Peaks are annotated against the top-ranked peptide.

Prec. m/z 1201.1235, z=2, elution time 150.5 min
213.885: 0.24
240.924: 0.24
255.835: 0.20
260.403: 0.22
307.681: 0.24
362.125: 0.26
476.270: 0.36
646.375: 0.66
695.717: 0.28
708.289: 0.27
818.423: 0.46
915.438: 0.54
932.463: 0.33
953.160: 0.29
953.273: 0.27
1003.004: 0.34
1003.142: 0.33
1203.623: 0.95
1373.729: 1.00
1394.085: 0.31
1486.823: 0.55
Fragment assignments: 476.270 y4 | 646.375 y6 +GI | 818.423 y8 +GD | 932.463 y9 +N | 1203.623 y12 +SAL | 1373.729 y14 +GI | 1486.823 y15 +I | 915.438 b10
Candidate: AIADGTGTEVIGISALNGDGIDTLK [fairly high, 90%]
Elemental formula: C102H173N27O39; Precursor error: -2.5 ppm; Share of listed intensity explained: 58%; Bond coverage: 7 of 24; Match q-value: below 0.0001; Protein match: tRNA modification GTPase MnmE (mnmE, Q8KAS1); Residues: 362-386; Residues whose order the peaks leave open: A1-V10, G12-I13, S14-L16, G18-D19, G20-I21, D22-K25

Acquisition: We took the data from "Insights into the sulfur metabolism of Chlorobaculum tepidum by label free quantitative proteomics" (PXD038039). The biological source of the sample is Chlorobaculum tepidum TLS. Experimental condition: material: whole cell lysate; time: 40 hours post incubation. Enzyme used for proteolysis: trypsin. The fragments were produced by HCD.